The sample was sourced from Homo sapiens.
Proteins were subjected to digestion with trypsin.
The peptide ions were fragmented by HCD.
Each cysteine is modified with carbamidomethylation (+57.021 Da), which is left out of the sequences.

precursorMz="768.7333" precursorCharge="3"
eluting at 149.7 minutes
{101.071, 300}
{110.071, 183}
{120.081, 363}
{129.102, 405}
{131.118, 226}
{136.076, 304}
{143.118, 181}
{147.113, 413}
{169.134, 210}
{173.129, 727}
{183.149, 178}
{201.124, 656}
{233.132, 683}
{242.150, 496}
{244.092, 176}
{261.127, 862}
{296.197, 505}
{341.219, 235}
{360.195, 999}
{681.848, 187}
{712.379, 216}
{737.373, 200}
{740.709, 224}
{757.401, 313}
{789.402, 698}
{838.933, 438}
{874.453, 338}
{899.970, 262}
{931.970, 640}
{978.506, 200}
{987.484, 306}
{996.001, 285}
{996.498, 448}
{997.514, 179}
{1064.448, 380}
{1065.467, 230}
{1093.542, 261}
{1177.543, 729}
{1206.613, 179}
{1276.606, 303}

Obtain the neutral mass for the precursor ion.
By the relation M = (m/z − 1.00728) × 3, M is 2303.178 Da.

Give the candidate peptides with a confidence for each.
LSLQDAVSQGVIDQDM(ox)ATRLK (99%)

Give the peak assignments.
147.113 -> y1+ | 978.506 -> y8+ | 1093.542 -> y9+ | 1206.613 -> y10+ | 681.848 -> y12++ | 789.402 -> y14++ | 838.933 -> y15++ | 874.453 -> y16++ | 931.970 -> y17++ | 996.001 -> y18++ | 201.124 -> b2+ | 129.102 -> y1-H2O+ | 737.373 -> y13-NH3++ | 757.401 -> y14-CH4SO++ | 899.970 -> y17-CH4SO++ | 987.484 -> y18-NH3++ | 296.197 -> b3-H2O+ | 173.129 -> a2+ | 101.071 -> immonium Q | 996.498 -> y18++ iso1

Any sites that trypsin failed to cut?
missed=1; after R19.

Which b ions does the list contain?
b2.

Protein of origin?
Desmoplakin (DSP, P15924), residues 2669 to 2689.

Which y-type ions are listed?
y1, y8, y9, y10, y12, y14, y15, y16, y17 and y18.